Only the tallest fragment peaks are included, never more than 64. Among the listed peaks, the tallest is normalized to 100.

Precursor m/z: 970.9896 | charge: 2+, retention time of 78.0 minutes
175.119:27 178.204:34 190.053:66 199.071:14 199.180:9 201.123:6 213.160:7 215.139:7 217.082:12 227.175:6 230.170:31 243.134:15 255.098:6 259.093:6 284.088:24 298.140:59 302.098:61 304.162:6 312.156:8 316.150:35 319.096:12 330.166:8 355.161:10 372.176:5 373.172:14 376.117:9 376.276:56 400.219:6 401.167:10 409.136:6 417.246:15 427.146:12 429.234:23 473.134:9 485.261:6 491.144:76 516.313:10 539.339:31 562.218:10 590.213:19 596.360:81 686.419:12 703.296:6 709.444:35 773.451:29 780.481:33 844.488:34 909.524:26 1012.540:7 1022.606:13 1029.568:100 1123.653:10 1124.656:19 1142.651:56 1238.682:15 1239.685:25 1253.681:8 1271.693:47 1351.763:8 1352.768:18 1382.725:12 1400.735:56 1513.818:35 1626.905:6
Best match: (ac)-M(ox)EGDVLDTLEALGYK(tmt)
Conf.: firm, 99%
Elemental formula: C82[13C]4H138N17[15N]O30S; Precursor mass error: -0.3 ppm; Bonds covered: 14 of 14; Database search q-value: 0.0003; Precursor neutral mass: 1939.965 Da
Annotated peaks: y1 = 376.276, y2 = 539.339, y3 = 596.360, y4 = 709.444, y5 = 780.481, y6 = 909.524, y7 = 1022.606, y8 = 1123.653, y9 = 1238.682, y10 = 1351.763, b1 = 190.053, b2 = 319.096, b3 = 376.117, b4 = 491.144, b5 = 590.213, b6 = 703.296, b2-CH4SO = 255.098, b4-CH4SO = 427.146, b4-H2O = 473.134, a5 = 562.218, internal-EGD-H2O = 284.088, internal-EGD = 302.098, internal-LDT-H2O = 312.156, internal-LDT = 330.166, internal-EGDV = 401.167, internal-VLDT = 429.234, whole tag = 230.170

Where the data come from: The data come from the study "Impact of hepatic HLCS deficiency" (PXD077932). The sample comes from Mus musculus. The proteins underwent trypsin digestion. MS2 spectra: HCD, acquired on Orbitrap Fusion Lumos.